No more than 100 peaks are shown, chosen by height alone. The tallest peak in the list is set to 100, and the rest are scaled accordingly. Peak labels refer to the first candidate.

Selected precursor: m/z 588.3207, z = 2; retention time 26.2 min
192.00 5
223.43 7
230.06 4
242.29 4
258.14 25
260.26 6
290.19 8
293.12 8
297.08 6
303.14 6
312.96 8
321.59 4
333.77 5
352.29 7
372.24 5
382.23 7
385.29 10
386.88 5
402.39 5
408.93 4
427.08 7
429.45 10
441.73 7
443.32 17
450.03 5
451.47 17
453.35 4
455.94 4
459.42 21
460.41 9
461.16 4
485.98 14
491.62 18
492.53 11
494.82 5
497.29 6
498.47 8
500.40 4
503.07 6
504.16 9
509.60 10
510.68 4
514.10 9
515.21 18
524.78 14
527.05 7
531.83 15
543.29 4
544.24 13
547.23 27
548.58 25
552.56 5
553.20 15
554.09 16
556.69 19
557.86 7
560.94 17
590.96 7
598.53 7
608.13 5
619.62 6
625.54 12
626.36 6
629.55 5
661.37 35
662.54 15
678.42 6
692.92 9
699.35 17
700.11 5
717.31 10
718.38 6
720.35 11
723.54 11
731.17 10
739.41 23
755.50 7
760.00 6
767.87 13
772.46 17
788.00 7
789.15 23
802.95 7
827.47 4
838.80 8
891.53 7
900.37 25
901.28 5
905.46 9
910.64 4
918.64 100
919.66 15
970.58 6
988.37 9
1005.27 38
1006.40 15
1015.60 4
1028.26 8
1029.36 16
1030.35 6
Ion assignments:
- a2, 230.06
- b2, 258.14
- y2, 260.26
- y4, 459.42
- b4-H2O, 497.29
- b4, 515.21
- y6, 661.37
- y6 isotope, 662.54
- b6-H2O, 699.35
- b6, 717.31
- b6 isotope, 718.38
- y8, 918.64
- y8 isotope, 919.66
- y9, 1005.27
- y9 isotope, 1006.40
- b9, 1029.36
- b9 isotope, 1030.35
Rank 1: (cam)-ISEQSDAKLK - likely
Precursor neutral mass: 1174.627 Da

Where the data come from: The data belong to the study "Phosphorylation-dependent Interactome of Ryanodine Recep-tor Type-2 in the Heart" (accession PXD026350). The origin of the sample is Mus musculus. The study maps proteins that bind the cardiac ryanodine receptor RyR2 in mouse ventricles and asks how phosphorylation at serine 2814 changes these interactions. Wild-type ventricular lysates were pulled down with anti-RyR2 antibody, IgG isotype control or beads only. Parallel anti-RyR2 pull-downs were done from wild-type, S2814A (non-phosphorylatable) and S2814D (phosphomimetic) knock-in mice. Recorded for this sample: material: heart ventricle lysate. Proteolysis was carried out with trypsin. Acquired on LTQ Orbitrap Discovery with CID. Fragment m/z values are accurate only to about 0.5.